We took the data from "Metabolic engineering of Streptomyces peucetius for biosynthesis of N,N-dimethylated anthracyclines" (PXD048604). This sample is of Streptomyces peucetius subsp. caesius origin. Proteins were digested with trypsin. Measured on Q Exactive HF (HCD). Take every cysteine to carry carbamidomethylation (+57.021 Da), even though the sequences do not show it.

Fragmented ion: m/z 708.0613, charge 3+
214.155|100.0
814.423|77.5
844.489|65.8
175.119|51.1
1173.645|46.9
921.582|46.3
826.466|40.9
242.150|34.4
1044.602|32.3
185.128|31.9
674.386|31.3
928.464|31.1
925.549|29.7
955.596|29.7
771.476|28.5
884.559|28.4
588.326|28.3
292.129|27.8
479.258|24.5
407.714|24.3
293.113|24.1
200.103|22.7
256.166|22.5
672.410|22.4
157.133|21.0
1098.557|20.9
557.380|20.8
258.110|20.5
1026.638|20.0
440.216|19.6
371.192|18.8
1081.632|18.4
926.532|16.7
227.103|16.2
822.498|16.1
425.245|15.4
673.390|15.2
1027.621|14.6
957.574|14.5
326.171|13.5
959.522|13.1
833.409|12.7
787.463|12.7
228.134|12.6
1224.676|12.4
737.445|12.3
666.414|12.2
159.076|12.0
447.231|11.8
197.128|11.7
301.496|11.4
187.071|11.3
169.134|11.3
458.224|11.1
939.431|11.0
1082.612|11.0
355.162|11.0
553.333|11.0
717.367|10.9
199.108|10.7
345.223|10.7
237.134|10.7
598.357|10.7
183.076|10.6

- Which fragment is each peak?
  m/z 175.119: y1
m/z 588.326: y4
m/z 717.367: y5
m/z 814.423: y6
m/z 407.714: y6 2+
m/z 928.464: y7
m/z 598.357: b5
m/z 826.466: b7
m/z 1081.632: b10
m/z 256.166: int(VVG)
m/z 371.192: int(QEL)

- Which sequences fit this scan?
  {"KVQELLDVVGLNPEYIHR": 0.99}

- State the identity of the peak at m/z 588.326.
  m/z 588.326 is assigned as y4, that is, the last 4 residues (YIHR), charge 1+.

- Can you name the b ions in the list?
  b5, b7 and b10.